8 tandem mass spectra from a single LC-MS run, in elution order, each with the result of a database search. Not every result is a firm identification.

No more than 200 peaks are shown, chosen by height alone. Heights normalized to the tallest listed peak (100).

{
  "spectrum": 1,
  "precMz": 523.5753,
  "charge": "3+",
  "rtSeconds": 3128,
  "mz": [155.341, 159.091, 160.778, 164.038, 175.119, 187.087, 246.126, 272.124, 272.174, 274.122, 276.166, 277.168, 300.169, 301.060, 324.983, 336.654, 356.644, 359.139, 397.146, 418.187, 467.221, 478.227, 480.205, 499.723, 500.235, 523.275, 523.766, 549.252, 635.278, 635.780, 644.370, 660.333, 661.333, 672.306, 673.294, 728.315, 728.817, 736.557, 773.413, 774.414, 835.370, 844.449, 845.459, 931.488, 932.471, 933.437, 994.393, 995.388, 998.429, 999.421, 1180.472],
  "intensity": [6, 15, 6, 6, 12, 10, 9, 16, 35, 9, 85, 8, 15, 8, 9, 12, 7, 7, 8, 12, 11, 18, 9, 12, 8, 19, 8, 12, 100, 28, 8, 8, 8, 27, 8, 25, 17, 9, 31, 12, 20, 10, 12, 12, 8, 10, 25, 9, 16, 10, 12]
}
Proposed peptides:
1. LWGDVYYH(cam)SDTR: 90%
Ions assigned: y1 +R = 175.119, y2 +T = 276.166, y4 +SD = 478.227, y5 +H(cam) = 672.306, y5²⁺ = 336.654, y6 +Y = 835.370, y6²⁺ = 418.187, y7 +Y = 998.429, y7²⁺ = 499.723, y8²⁺ +V = 549.252, y10²⁺ +GD = 635.278, y11²⁺ +W = 728.315, b2 +LW = 300.169, a2 = 272.174, internal-GDV = 272.124, internal-H(cam)SD = 397.146, imm. W = 159.091, y2 iso1 = 277.168, y10²⁺ iso1 = 635.780, y11²⁺ iso1 = 728.817

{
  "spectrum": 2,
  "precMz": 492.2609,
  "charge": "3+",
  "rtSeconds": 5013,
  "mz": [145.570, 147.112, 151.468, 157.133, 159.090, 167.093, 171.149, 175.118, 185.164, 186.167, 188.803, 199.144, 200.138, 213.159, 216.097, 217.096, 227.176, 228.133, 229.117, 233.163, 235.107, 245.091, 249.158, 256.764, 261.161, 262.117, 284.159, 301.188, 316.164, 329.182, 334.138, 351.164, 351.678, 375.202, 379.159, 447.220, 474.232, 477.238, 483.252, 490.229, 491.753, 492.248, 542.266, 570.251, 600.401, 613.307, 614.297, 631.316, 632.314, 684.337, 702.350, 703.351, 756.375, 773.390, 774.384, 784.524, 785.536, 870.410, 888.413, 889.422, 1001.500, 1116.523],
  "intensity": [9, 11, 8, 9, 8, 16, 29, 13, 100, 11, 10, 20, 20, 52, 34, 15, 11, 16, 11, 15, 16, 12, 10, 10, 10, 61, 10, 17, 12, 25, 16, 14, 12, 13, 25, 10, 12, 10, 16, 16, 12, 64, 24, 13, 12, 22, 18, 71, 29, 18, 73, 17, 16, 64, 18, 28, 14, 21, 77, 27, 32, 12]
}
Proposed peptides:
1. VLFNLDAAAT(-h2o)TSNR: 80%
2. something unlisted: 20%
Ions assigned: y1 +R = 175.118, y4 +TSN = 477.238, y6 +AT(-h2o) = 631.316, y6²⁺ = 316.164, y7 +A = 702.350, y7²⁺ = 351.678, y8 +A = 773.390, y9 +D = 888.413, y10 +L = 1001.500, b2 +VL = 213.159, y5-H2O = 542.266, y6-H2O = 613.307, y6-NH3 = 614.297, y7-H2O = 684.337, y9-H2O = 870.410, a2 = 185.164, internal-NL-CO = 200.138, internal-NL = 228.133, internal-LD = 229.117, internal-LF-CO = 233.163, internal-LF = 261.161, internal-FN = 262.117, internal-LFN = 375.202, internal-FNLD = 490.229, a2 iso1 = 186.167, y6 iso1 = 632.314, y7 iso1 = 703.351, y9 iso1 = 889.422

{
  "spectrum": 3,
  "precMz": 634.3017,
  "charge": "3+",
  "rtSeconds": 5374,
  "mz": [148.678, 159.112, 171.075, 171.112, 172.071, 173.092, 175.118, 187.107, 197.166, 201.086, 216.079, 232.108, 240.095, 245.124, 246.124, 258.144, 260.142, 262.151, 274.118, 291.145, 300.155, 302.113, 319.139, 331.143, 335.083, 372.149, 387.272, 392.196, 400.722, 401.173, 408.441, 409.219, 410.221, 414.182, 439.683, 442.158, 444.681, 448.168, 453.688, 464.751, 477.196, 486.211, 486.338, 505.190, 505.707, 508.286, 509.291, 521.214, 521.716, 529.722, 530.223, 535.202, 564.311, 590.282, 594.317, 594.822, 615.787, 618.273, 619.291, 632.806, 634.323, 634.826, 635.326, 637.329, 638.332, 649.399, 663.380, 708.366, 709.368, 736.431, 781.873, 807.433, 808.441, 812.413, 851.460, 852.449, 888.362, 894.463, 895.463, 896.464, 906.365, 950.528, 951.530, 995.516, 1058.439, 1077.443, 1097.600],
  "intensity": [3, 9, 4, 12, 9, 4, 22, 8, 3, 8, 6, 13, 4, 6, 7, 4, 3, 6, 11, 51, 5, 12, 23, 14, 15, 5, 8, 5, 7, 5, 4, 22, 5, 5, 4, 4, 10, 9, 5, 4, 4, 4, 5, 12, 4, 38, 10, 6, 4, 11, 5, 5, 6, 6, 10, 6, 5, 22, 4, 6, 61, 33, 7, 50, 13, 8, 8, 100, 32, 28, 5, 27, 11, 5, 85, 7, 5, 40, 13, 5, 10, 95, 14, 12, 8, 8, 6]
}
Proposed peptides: unassigned

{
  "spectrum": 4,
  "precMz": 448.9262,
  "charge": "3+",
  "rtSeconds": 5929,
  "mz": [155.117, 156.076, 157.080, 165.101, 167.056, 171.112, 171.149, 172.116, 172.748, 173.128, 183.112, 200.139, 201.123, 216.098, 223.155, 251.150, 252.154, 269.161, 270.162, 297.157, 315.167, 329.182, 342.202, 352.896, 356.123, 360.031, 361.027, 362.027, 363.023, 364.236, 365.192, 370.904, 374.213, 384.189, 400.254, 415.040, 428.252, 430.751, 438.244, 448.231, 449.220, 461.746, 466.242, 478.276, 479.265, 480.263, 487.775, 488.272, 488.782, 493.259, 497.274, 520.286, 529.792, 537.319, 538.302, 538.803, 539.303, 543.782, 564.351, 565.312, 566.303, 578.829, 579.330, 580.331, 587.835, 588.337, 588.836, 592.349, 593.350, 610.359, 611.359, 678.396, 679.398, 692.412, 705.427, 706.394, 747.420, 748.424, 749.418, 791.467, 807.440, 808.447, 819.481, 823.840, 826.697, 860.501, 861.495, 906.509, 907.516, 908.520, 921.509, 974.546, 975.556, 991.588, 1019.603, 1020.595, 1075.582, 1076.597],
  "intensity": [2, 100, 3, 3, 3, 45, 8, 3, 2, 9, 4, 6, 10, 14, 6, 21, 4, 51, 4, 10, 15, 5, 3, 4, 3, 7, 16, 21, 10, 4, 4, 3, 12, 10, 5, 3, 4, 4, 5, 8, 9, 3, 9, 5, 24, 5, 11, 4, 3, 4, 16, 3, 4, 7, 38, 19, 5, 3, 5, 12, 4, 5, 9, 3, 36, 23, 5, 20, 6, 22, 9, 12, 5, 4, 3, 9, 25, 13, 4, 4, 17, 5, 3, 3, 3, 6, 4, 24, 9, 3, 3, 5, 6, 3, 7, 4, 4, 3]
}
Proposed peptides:
1. AVVTNLHLLDLH: 99%
Ions assigned: y1 +H = 156.076, y2 +L = 269.161, y3 +D = 384.189, y4 +L = 497.274, y5 +L = 610.359, y6 +H = 747.420, y6²⁺ = 374.213, y7 +L = 860.501, y7²⁺ = 430.751, y8 +N = 974.546, y8²⁺ = 487.775, y9 +T = 1075.582, y9²⁺ = 538.302, y10²⁺ +V = 587.835, b2 +AV = 171.112, y2-H2O = 251.150, y4-H2O = 479.265, y5-H2O = 592.349, y9-NH3²⁺ = 529.792, y10-H2O²⁺ = 578.829, y10-NH3²⁺ = 579.330, internal-VT-CO = 173.128, internal-VT-H2O = 183.112, internal-VT = 201.123, internal-TN = 216.098, internal-VTN-H2O = 297.157, internal-VTN = 315.167, internal-TNL = 329.182, internal-LLD = 342.202, internal-LHL = 364.236, internal-NLH = 365.192, internal-VTNL = 428.252, internal-TNLH = 466.242, internal-NLHL = 478.276, y1 iso1 = 157.080, b2 iso1 = 172.116, y2-H2O iso1 = 252.154, y2 iso1 = 270.162, y4-H2O iso1 = 480.263, y8²⁺ iso1 = 488.272, y9²⁺ iso1 = 538.803, y9²⁺ iso2 = 539.303, y10²⁺ iso1 = 588.337, y10²⁺ iso2 = 588.836, y5-H2O iso1 = 593.350, y5 iso1 = 611.359, y6 iso1 = 748.424, y8 iso1 = 975.556

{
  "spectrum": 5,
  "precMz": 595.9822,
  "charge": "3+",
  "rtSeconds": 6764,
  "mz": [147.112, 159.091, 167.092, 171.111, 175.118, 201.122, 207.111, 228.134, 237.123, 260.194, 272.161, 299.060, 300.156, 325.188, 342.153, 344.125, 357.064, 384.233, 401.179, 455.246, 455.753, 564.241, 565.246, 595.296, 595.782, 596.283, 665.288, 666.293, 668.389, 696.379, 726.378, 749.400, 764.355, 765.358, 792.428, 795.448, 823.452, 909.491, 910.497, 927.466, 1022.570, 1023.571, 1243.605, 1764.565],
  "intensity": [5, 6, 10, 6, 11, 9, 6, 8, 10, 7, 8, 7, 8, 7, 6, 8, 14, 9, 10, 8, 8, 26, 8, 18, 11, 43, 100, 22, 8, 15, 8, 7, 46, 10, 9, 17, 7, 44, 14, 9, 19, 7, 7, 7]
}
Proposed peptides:
1. FGHLGLAVNLVTYED(-h2o)R: 65%
2. FGHLGLAVNLVTYE(-h2o)DR: 20%
Same sequence; the site is what is uncertain.
Ions assigned under the best match: y1 +R = 175.118, y3 +ED(-h2o) = 401.179, y4 +Y = 564.241, y5 +T = 665.288, y6 +V = 764.355, b3 +FGH = 342.153, b7 = 696.379, b8 +V = 795.448, b9 +N = 909.491, b10 +L = 1022.570, a7 = 668.389, internal-LG = 171.111, internal-VT = 201.122, internal-NL = 228.134, y4 iso1 = 565.246, y5 iso1 = 666.293, y6 iso1 = 765.358, b9 iso1 = 910.497, b10 iso1 = 1023.571

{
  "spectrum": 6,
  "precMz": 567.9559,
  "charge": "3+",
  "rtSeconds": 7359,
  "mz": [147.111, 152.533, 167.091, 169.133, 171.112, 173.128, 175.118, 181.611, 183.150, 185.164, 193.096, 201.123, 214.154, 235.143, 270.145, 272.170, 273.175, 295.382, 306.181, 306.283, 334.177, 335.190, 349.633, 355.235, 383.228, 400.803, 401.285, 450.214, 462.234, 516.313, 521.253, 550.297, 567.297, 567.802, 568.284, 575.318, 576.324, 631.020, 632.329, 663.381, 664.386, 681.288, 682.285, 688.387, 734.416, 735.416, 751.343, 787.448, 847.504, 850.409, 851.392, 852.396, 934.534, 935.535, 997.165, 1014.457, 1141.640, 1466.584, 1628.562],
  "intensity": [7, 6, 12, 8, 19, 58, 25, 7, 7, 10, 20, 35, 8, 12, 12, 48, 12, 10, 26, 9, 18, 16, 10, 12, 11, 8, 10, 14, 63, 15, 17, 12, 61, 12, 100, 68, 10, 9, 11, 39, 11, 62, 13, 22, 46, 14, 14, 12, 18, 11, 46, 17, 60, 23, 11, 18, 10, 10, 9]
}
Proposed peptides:
1. (cam)-YLQLLYGLC(cam)ADSTK: 75%
2. something unlisted: 25%
Ions assigned: y1 +K = 147.111, y3 +ST = 335.190, y4 +D = 450.214, y5 +A = 521.253, y6 +C(cam) = 681.288, y8 +GL = 851.392, y9 +Y = 1014.457, b2 +(cam)-YL = 334.177, b3 +Q = 462.234, b4 +L = 575.318, a1 = 193.096, a2 = 306.181, internal-LQL = 355.235, b4 iso1 = 576.324, y6 iso1 = 682.285, y8 iso1 = 852.396

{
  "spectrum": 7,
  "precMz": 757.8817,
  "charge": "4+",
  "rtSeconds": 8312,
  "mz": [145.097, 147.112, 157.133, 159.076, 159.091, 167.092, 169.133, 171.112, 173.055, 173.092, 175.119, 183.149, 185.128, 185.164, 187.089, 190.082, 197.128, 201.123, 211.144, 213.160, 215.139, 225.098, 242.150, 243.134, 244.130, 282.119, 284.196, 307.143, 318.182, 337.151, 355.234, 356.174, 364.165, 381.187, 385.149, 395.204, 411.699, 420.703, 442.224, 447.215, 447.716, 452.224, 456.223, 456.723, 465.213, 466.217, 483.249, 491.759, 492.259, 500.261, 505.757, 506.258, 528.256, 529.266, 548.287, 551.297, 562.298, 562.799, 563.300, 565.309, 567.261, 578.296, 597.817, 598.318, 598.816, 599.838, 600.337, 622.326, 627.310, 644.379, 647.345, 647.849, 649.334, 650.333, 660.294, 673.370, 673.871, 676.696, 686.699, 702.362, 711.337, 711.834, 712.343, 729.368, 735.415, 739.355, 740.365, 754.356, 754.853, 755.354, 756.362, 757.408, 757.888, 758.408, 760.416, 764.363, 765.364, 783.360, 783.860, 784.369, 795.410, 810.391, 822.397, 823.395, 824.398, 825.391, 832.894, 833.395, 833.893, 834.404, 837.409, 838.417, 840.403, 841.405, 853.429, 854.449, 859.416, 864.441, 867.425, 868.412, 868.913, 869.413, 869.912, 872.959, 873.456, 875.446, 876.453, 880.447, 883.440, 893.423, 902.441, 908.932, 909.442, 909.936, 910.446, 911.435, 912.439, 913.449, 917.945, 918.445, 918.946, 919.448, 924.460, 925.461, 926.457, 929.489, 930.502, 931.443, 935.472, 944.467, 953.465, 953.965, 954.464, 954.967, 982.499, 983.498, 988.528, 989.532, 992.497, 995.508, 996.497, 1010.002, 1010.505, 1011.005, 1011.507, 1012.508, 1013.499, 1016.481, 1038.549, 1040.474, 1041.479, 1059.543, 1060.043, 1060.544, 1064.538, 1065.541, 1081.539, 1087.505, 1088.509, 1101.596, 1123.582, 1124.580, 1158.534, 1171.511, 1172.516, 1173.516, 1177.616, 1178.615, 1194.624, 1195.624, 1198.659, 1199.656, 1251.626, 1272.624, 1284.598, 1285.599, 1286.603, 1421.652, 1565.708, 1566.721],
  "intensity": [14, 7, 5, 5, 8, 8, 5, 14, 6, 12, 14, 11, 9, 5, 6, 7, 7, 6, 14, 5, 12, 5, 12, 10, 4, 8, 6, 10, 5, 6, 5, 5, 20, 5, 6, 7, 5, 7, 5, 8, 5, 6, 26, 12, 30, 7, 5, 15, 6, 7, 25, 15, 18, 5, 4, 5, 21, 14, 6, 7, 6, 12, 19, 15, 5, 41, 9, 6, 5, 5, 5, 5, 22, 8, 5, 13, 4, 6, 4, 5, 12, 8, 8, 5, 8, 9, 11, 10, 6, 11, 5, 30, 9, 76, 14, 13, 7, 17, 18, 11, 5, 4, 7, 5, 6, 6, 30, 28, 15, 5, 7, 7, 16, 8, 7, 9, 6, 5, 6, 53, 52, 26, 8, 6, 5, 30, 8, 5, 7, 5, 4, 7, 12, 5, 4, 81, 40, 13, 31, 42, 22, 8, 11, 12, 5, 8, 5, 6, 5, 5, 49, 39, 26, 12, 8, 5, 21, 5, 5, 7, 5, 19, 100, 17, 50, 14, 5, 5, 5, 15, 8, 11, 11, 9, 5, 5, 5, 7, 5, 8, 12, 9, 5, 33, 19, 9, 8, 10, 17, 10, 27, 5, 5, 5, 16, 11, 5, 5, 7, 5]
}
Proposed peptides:
1. TAAFHPSQAVIAVAVGSHIMEFDALTGC(cam)K: 99%
Ions assigned: y1 +K = 147.112, y2 +C(cam) = 307.143, y3 +G = 364.165, y4 +T = 465.213, y5 +L = 578.296, y6 +A = 649.334, y7 +D = 764.363, y9 +EF = 1040.474, y10 +M = 1171.511, y11 +I = 1284.598, y12 +H = 1421.652, y12²⁺ = 711.337, y14 +GS = 1565.708, y14²⁺ = 783.360, y15²⁺ +V = 832.894, y16²⁺ +A = 868.412, y17²⁺ +V = 917.945, y18²⁺ +A = 953.465, y19²⁺ +I = 1010.002, b2 +TA = 173.092, b3 +A = 244.130, b5 +FH = 528.256, b8 +PSQ = 840.403, b8²⁺ = 420.703, b9 +A = 911.435, b9²⁺ = 456.223, b10 +V = 1010.505, b10²⁺ = 505.757, b11 +I = 1123.582, b11²⁺ = 562.298, b12 +A = 1194.624, b12²⁺ = 597.817, b13²⁺ +V = 647.345, b18²⁺ = 872.959, b21²⁺ +IME = 1059.543, y17-H2O²⁺ = 908.932, y18-H2O²⁺ = 944.467, b8-H2O = 822.397, b8-H2O²⁺ = 411.699, b9-H2O = 893.423, b9-H2O²⁺ = 447.215, b10-H2O = 992.497, b18-NH3²⁺ = 864.441, a2 = 145.097, a5 = 500.261, a9 = 883.440, internal-IA-CO = 157.133, internal-TG = 159.076, internal-AV = 171.112, internal-IA = 185.128, internal-VI-CO = 185.164, internal-LT-H2O = 197.128, internal-VI = 213.160, internal-LT = 215.139, internal-SH = 225.098, internal-AVA = 242.150, internal-GSH = 282.119, internal-AVI = 284.196, internal-AVIA = 355.234, internal-AFH = 356.174, internal-VGSH = 381.187, internal-GSHI = 395.204, b9-H2O²⁺ iso1 = 447.716, b9²⁺ iso1 = 456.723, y4 iso1 = 466.217, b10²⁺ iso1 = 506.258, b11²⁺ iso1 = 562.799, b11²⁺ iso2 = 563.300, b12²⁺ iso1 = 598.318, b12²⁺ iso2 = 598.816, b13²⁺ iso1 = 647.849, y6 iso1 = 650.333, y12²⁺ iso1 = 711.834, y12²⁺ iso2 = 712.343, y7 iso1 = 765.364, y14²⁺ iso1 = 783.860, y14²⁺ iso2 = 784.369, b8-H2O iso1 = 823.395, y15²⁺ iso1 = 833.395, y15²⁺ iso2 = 833.893, b8 iso1 = 841.405, y16²⁺ iso1 = 868.913, y16²⁺ iso2 = 869.413, y16²⁺ iso3 = 869.912, b18²⁺ iso1 = 873.456, y17-H2O²⁺ iso1 = 909.442, y17-H2O²⁺ iso2 = 909.936, b9 iso1 = 912.439, b9 iso2 = 913.449, y17²⁺ iso1 = 918.445, y17²⁺ iso2 = 918.946, y17²⁺ iso3 = 919.448, y18²⁺ iso1 = 953.965, y18²⁺ iso2 = 954.464, y18²⁺ iso3 = 954.967, b10 iso1 = 1011.507, b10 iso2 = 1012.508, y9 iso1 = 1041.479, b21²⁺ iso1 = 1060.043, b21²⁺ iso2 = 1060.544, b11 iso1 = 1124.580, y10 iso1 = 1172.516, y10 iso2 = 1173.516, b12 iso1 = 1195.624, y11 iso1 = 1285.599, y11 iso2 = 1286.603, y14 iso1 = 1566.721

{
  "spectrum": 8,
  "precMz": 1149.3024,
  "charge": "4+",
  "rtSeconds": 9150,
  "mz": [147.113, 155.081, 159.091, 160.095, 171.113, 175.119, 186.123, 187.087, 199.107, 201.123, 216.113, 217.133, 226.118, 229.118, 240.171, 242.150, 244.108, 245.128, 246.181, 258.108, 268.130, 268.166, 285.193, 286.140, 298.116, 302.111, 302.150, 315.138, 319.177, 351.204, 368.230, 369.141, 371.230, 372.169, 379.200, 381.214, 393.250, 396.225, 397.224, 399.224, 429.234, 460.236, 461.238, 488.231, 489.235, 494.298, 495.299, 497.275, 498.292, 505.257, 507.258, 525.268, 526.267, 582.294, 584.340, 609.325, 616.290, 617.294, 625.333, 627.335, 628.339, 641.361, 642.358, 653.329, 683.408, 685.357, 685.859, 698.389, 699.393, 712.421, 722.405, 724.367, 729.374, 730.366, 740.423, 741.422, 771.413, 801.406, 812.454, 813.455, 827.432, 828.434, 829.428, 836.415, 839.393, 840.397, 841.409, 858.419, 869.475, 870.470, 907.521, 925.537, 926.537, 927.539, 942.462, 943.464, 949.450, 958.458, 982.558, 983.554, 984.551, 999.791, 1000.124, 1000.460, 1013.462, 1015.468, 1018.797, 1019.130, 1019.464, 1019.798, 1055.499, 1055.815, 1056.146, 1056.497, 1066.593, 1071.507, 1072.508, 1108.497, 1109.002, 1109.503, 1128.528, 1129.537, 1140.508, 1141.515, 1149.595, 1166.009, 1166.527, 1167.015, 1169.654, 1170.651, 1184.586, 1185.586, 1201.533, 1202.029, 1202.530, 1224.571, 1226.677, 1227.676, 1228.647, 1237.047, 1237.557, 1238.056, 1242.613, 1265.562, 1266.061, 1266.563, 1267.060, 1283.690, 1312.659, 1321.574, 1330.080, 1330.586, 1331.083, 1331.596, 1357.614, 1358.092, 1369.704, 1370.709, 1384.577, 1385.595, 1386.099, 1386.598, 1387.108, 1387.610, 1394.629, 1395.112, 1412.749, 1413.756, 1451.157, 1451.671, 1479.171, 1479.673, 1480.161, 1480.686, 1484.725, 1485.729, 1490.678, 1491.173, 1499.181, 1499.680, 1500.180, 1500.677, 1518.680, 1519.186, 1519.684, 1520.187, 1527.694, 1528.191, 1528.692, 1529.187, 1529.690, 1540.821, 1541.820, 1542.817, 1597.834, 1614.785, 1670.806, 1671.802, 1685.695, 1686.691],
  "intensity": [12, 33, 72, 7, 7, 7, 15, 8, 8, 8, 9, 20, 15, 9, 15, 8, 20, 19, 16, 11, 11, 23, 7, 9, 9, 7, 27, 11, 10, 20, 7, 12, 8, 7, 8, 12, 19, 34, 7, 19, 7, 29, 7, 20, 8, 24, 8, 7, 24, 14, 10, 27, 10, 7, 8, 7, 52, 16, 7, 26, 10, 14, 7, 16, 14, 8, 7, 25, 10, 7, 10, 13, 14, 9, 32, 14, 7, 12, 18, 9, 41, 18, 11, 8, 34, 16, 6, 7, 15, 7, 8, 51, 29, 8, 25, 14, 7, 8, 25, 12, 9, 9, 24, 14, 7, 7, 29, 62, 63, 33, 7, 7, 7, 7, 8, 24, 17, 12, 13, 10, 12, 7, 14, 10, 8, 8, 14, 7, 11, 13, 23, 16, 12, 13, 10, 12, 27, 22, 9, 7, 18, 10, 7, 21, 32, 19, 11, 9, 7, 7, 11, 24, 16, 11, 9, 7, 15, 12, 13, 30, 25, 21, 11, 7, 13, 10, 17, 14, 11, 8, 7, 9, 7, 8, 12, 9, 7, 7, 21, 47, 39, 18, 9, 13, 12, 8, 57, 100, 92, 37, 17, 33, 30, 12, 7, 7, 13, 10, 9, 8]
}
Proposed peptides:
1. GKPTSLVELPFGWQPGIQEGAADWDEDWDK(cam)LEDEGFTFVK: 55%
2. GKPTSLVELPFGWQPGIQEGAADWDEDWDKLE(cam)DEGFTFVK: 15%
3. something unlisted: 30%
Same sequence; the site is what is uncertain.
Ions assigned under the best match: y1 +K = 147.113, y2 +V = 246.181, y3 +F = 393.250, y4 +T = 494.298, y5 +F = 641.361, y6 +G = 698.389, y7 +E = 827.432, y8 +D = 942.462, y9 +E = 1071.507, y10 +L = 1184.586, y11 +K(cam) = 1369.704, y11²⁺ = 685.357, y12 +D = 1484.725, y13 +W = 1670.806, y16²⁺ +DED = 1015.468, y17²⁺ +W = 1108.497, y18²⁺ +D = 1166.009, y19²⁺ +A = 1201.533, y20²⁺ +A = 1237.047, y21²⁺ +G = 1265.562, y22²⁺ +E = 1330.080, y25²⁺ +GIQ = 1479.171, y26²⁺ +P = 1527.694, y26³⁺ = 1018.797, b2 +GK = 186.123, b6 = 584.340, b7 +V = 683.408, b8 +E = 812.454, b9 +L = 925.537, b11 +PF = 1169.654, b12 +G = 1226.677, b13 +W = 1412.749, b14 +Q = 1540.821, y22-NH3²⁺ = 1321.574, y23-NH3²⁺ = 1385.595, y26-H2O²⁺ = 1518.680, b9-H2O = 907.521, internal-EGA = 258.108, internal-PTS-H2O = 268.130, internal-PGI = 268.166, internal-PTS = 286.140, internal-PFG = 302.150, internal-GWQ = 372.169, internal-QPGI = 396.225, internal-PTSL = 399.224, internal-SLVE = 429.234, internal-PFGW = 488.231, internal-PTSLV = 498.292, internal-PGIQE = 525.268, internal-PFGWQ = 616.290, internal-PTSLVE = 627.335, imm. W = 159.091, imm. W iso1 = 160.095, internal-PFGW iso1 = 489.235, y4 iso1 = 495.299, internal-PGIQE iso1 = 526.267, internal-PFGWQ iso1 = 617.294, internal-PTSLVE iso1 = 628.339, y11²⁺ iso1 = 685.859, y6 iso1 = 699.393, b8 iso1 = 813.455, y7 iso1 = 828.434, b9 iso1 = 926.537, b9 iso2 = 927.539, y8 iso1 = 943.464, y26³⁺ iso1 = 1019.130, y26³⁺ iso2 = 1019.464, y26³⁺ iso3 = 1019.798, y9 iso1 = 1072.508, y17²⁺ iso1 = 1109.002, y17²⁺ iso2 = 1109.503, b11 iso1 = 1170.651, y10 iso1 = 1185.586, y19²⁺ iso1 = 1202.029, y19²⁺ iso2 = 1202.530, b12 iso1 = 1227.676, y20²⁺ iso1 = 1237.557, y20²⁺ iso2 = 1238.056, y21²⁺ iso1 = 1266.061, y21²⁺ iso2 = 1266.563, y21²⁺ iso3 = 1267.060, y22²⁺ iso1 = 1330.586, y22²⁺ iso2 = 1331.083, y22²⁺ iso3 = 1331.596, y11 iso1 = 1370.709, y23-NH3²⁺ iso1 = 1386.099, y23-NH3²⁺ iso2 = 1386.598, y23-NH3²⁺ iso3 = 1387.108, b13 iso1 = 1413.756, y25²⁺ iso1 = 1479.673, y12 iso1 = 1485.729, y26-H2O²⁺ iso1 = 1519.186, y26-H2O²⁺ iso2 = 1519.684, y26-H2O²⁺ iso3 = 1520.187, y26²⁺ iso1 = 1528.191, y26²⁺ iso2 = 1528.692, y26²⁺ iso3 = 1529.187, b14 iso1 = 1541.820, b14 iso2 = 1542.817, y13 iso1 = 1671.802

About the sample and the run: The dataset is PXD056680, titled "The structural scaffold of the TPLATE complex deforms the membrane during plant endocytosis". The sample is from Arabidopsis thaliana. Purified TPLATE complex crosslinked with DSSO in solution, reduced, alkylated, Trypsin/LysC digested; nanoLC on 50 cm μPAC C18 column, Orbitrap Fusion Lumos data-dependent acquisition with stepped HCD. Digestion of the proteins employed trypsin.